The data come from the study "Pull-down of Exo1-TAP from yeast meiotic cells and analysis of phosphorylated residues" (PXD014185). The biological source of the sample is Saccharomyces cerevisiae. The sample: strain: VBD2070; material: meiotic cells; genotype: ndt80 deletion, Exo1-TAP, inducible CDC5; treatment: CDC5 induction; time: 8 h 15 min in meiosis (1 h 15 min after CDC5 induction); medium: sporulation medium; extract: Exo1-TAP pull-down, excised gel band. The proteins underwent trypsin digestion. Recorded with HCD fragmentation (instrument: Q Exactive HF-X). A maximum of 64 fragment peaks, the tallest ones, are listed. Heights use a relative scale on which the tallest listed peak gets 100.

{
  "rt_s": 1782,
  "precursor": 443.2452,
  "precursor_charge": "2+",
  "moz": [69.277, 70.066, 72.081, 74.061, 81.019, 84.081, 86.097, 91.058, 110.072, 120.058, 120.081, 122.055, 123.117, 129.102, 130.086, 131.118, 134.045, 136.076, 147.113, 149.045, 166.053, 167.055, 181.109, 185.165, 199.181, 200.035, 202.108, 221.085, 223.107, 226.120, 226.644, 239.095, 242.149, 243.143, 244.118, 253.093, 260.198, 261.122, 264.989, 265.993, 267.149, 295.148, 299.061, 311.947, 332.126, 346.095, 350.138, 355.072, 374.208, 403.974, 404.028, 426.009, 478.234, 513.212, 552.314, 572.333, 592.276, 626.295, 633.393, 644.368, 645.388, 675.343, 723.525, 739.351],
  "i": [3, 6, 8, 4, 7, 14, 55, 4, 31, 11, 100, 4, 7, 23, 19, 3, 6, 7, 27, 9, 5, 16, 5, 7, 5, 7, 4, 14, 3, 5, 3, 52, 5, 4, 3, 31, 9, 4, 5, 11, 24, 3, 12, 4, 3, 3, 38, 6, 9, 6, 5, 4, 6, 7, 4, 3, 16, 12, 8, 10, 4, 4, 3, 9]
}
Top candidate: HDPYLLK
How sure: likely
Precursor neutral mass: 884.476 Da
Identified fragments:
70.066  immonium P
84.081  immonium K-17
86.097  immonium L/I
110.072  immonium H
129.102  y1-18
130.086  y1-17
136.076  immonium Y
147.113  y1
253.093  b2
260.198  y2
374.208  internal PYL
513.212  b4
626.295  b5
633.393  y5